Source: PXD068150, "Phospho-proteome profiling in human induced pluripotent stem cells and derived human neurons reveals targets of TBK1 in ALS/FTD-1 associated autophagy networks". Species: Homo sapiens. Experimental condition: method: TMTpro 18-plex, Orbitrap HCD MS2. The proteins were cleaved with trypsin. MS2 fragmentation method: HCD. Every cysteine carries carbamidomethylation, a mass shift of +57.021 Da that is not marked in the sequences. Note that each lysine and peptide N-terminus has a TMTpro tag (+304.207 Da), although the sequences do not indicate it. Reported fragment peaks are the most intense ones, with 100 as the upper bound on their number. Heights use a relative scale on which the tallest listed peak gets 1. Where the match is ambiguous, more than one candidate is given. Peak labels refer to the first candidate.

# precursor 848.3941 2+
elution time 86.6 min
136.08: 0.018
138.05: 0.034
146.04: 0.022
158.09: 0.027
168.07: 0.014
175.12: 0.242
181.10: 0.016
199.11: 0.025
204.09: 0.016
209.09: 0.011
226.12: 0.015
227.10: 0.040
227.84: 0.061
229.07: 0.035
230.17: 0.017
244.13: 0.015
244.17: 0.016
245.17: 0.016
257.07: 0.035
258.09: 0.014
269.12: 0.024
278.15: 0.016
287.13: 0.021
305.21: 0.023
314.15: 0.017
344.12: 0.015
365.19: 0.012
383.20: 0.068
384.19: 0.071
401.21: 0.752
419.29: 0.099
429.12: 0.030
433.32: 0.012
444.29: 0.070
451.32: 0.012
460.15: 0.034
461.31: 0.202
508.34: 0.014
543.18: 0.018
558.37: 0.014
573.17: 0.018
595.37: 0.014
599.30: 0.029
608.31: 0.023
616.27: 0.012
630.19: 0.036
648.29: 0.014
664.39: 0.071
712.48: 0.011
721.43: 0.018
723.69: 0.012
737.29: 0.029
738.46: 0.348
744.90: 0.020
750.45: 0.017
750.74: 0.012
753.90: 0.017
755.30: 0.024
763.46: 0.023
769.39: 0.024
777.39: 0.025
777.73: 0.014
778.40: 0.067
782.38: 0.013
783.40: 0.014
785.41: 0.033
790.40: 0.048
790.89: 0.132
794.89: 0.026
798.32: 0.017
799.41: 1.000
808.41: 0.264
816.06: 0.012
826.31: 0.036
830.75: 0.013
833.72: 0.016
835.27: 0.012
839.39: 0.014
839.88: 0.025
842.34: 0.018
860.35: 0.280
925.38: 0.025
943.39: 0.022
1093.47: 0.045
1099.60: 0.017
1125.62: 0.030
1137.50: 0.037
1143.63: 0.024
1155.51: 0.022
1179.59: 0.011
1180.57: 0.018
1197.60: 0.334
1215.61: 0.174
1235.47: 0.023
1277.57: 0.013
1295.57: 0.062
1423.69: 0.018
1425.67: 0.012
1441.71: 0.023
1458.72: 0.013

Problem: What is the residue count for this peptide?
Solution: Residue count: 11.

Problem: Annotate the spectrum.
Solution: 175.12 y1 +R, 401.21 y3 +PE, 860.35 y7, 1235.47 y10 +PPT[+79.9663], 461.31 b1 +R, 558.37 b2 +P, 1295.57 b8, 648.29 b8 2+, 158.09 y1-NH3, 287.13 y2-NH3, 383.20 y3-H2O, 384.19 y3-NH3, 842.34 y7-H2O, 943.39 y8-H3PO4, 1137.50 y10-H3PO4, 738.46 b4-H3PO4, 1197.60 b8-H3PO4, 1277.57 b8-H2O, 599.30 b8-H3PO4 2+, 1423.69 b10-H3PO4, 433.32 a1, 799.41 precursor-H3PO4 2+, 839.39 precursor-H2O 2+, 839.88 precursor-NH3 2+, 199.11 int PE-CO, 209.09 int PE-H2O, 227.10 int PE, 258.09 int PC, 460.15 int PCSD, 305.21 tag ion

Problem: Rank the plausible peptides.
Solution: RPPT[+79.9663]PCSDPER 0.98

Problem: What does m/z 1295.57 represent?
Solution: The ion at m/z 1295.57 is b8, corresponding to the first 8 residues (RPPTPCSD), charge 1+.